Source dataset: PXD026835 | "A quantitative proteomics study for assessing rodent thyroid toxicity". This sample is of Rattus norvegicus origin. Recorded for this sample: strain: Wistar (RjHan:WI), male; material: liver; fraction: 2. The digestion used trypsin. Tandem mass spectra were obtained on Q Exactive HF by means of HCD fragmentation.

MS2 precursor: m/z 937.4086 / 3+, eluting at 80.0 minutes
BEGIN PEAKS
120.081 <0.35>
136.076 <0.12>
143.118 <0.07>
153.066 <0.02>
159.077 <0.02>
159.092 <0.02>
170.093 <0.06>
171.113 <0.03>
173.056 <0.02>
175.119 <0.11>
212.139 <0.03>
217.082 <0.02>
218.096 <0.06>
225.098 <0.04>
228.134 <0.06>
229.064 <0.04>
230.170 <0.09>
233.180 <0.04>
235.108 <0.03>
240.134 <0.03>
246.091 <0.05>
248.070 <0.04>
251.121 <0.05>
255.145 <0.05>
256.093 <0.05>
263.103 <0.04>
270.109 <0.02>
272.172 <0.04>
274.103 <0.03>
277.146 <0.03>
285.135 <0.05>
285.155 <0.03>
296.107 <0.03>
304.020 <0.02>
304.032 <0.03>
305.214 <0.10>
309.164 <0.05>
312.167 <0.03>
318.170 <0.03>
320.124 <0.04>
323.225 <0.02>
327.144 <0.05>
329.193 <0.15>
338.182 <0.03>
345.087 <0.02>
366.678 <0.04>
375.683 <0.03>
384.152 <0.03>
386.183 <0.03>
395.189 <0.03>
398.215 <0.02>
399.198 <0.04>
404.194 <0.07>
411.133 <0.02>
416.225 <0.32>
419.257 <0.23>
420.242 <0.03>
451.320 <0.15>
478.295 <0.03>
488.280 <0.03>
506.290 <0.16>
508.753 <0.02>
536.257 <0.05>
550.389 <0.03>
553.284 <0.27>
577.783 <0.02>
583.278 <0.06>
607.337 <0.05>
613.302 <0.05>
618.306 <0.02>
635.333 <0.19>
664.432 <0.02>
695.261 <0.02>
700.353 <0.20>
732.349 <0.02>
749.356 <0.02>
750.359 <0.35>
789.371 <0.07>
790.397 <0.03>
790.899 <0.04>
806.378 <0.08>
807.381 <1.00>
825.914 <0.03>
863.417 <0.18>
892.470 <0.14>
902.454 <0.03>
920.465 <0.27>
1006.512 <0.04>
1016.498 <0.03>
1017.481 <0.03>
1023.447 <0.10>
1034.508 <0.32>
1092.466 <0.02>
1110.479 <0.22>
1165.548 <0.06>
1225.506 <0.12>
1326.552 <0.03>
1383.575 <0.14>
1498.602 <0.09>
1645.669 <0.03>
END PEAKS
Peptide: [TMTpro]-NSEDGLNMFDGTDSC[Carbamidomethyl]YFHSGPR
Est. probability: 0.99
Close rivals: n/a
Molecular formula: C112[13C]7H173N31[15N]2O42S2
Precursor mass error: +0.2 ppm
Explained intensity: 81%
Taxon: Rattus norvegicus
Fragment matches: {"y1": 175.119, "y2": 272.172, "y3": 329.193, "y4": 416.225, "y5": 553.284, "y5^2+": 277.146, "y6": 700.353, "y7": 863.417, "y8": 1023.447, "y9": 1110.479, "y10": 1225.506, "y11": 1326.552, "y12": 1383.575, "y13": 1498.602, "y14": 1645.669, "b1": 419.257, "b2": 506.290, "b3": 635.333, "b4": 750.359, "b5": 807.381, "b6": 920.465, "b7": 1034.508, "b8": 1165.548, "y2-NH3": 255.145, "y3-NH3": 312.167, "y4-H2O": 398.215, "y4-NH3": 399.198, "y5-NH3": 536.257, "y9-H2O": 1092.466, "b2-H2O": 488.280, "b3-NH3": 618.306, "b4-H2O": 732.349, "b5-H2O": 789.371, "b6-H2O": 902.454, "b7-H2O": 1016.498, "b7-NH3": 1017.481, "a2": 478.295, "a3": 607.337, "a6": 892.470, "a7": 1006.512, "internal GL-CO": 143.118, "internal GT": 159.077, "internal GL": 171.113, "internal DG": 173.056, "internal SE": 217.082, "internal NM-CO": 218.096, "internal HS": 225.098, "internal LN": 228.134, "internal FD-CO": 235.108, "internal NM": 246.091, "internal SC[Carbamidomethyl]": 248.070, "internal DGT-H2O": 256.093, "internal FD": 263.103, "internal DGT": 274.103, "internal FH": 285.135, "internal GLN": 285.155, "internal FDG": 320.124, "internal SC[Carbamidomethyl]Y": 411.133, "immonium F": 120.081, "immonium Y": 136.076, "whole tag": 305.214}